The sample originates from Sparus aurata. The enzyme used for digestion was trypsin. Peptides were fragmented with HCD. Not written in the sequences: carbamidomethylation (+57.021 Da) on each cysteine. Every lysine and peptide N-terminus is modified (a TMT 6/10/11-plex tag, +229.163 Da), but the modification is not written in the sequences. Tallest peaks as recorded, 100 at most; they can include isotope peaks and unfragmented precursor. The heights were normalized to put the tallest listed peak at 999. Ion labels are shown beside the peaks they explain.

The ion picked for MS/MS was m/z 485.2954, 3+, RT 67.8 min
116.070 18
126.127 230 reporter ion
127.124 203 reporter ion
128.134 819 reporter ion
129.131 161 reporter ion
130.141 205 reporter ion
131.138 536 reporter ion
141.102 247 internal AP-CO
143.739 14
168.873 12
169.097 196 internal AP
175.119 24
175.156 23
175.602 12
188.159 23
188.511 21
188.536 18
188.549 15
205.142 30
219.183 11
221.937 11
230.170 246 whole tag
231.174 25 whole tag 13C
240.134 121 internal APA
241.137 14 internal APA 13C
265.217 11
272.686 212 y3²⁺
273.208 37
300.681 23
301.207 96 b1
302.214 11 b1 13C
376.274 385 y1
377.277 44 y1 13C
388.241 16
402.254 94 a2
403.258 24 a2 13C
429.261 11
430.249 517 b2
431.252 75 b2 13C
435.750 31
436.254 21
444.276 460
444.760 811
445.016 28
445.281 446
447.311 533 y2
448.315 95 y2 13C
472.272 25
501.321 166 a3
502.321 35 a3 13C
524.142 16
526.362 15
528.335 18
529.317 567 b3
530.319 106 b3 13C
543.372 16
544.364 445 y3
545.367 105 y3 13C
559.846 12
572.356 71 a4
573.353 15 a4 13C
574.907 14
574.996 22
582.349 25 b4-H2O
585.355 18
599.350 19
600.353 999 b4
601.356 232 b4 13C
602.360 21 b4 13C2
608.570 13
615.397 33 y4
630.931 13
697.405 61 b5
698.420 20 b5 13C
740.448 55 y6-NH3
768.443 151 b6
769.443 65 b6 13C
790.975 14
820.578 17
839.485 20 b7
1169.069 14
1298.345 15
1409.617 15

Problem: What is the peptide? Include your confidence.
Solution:
- AEVAPAAAPAK (confidence 99%)